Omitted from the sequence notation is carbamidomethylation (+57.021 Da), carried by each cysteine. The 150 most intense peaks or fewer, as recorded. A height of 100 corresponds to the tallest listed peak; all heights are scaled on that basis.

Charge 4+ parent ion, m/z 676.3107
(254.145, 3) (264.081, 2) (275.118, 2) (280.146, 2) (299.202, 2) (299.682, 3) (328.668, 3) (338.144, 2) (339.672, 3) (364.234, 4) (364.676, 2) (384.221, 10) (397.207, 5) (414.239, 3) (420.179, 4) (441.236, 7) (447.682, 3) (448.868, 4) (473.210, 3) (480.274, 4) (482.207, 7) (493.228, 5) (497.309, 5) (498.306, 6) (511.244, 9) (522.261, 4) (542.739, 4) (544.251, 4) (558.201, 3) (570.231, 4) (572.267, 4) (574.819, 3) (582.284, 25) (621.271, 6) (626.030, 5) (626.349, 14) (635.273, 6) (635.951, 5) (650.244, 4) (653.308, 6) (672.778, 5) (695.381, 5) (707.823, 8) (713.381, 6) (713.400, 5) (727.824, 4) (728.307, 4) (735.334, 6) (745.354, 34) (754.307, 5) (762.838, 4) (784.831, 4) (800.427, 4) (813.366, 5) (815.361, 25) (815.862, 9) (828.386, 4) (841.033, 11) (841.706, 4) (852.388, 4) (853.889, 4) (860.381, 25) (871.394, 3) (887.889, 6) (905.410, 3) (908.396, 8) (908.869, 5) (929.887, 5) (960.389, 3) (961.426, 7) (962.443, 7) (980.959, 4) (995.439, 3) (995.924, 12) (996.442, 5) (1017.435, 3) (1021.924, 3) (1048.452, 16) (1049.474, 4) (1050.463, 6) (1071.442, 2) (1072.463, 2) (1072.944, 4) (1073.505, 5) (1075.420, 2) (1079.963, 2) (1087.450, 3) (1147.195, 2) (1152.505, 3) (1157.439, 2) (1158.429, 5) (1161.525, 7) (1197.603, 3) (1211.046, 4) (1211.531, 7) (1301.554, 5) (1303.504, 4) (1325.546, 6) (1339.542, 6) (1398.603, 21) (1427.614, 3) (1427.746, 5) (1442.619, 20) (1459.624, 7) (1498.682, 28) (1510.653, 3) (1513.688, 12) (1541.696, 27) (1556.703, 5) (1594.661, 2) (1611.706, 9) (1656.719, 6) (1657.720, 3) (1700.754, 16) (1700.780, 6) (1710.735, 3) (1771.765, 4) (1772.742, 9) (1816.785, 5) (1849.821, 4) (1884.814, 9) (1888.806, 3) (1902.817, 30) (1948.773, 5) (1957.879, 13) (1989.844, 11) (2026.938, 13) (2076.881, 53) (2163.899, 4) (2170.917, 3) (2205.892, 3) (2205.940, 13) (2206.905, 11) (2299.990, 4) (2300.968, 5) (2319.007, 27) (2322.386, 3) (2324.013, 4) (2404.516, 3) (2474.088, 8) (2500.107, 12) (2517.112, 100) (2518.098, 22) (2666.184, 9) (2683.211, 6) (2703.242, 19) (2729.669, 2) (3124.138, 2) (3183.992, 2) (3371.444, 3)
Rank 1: unknown

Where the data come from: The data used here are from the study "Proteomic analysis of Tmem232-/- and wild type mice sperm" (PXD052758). Taxonomy: Mus musculus. Recorded for this sample: material: sperm from caudal epididymis; time: 8 weeks old; multiplexed genotypes: Tmem232 knockout and wild type. Proteolysis was carried out with trypsin. Data acquired on timsTOF Pro. Note that fragments of known charge are reported as if singly charged.